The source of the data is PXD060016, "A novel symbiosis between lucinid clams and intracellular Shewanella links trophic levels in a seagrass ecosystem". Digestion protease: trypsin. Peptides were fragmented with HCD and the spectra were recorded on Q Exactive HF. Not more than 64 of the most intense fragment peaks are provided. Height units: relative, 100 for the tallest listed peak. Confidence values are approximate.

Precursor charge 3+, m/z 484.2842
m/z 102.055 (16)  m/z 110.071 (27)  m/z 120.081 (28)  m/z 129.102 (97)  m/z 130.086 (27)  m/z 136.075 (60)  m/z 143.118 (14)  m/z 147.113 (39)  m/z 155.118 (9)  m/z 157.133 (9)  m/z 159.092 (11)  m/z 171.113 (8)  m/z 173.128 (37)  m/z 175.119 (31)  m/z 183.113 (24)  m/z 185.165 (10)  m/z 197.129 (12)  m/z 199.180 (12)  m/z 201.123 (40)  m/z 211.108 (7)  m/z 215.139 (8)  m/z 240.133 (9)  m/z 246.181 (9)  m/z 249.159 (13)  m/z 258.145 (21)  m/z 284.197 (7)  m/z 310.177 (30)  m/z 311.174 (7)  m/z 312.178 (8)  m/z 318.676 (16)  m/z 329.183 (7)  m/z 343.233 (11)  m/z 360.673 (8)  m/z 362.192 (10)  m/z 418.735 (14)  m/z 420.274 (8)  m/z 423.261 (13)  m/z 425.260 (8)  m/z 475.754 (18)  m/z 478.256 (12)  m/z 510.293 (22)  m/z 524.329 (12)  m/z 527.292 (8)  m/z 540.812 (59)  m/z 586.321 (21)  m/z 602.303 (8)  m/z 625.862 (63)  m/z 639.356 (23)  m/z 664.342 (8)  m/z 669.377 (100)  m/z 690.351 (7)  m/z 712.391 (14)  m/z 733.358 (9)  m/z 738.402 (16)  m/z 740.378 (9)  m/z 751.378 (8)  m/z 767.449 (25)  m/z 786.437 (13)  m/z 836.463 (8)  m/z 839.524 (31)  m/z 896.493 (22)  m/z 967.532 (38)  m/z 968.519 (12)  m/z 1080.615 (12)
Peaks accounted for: {"102.055": "immonium E", "110.071": "immonium H", "143.118": "int. GI-CO", "171.113": "int. GI", "173.128": "a2", "175.119": "y1", "183.113": "b2-H2O", "201.123": "b2", "240.133": "b3-H2O", "258.145": "b3", "284.197": "int. GII", "311.174": "y5-H2O++", "312.178": "y2", "329.183": "int. AEK", "425.260": "y3", "475.754": "y8-NH3++", "524.329": "y4", "540.812": "y9++", "625.862": "y11++", "639.356": "y5", "669.377": "y12++", "767.449": "y6", "896.493": "y7", "967.532": "y8", "1080.615": "y9"}
Call: LSGIIAEKDVLHR
Confidence: 99%
Chemical formula: C64H111N19O19; Theoretical neutral mass: 1449.8304 Da; Mass error: +0.3 ppm; Measured neutral mass: 1449.831 Da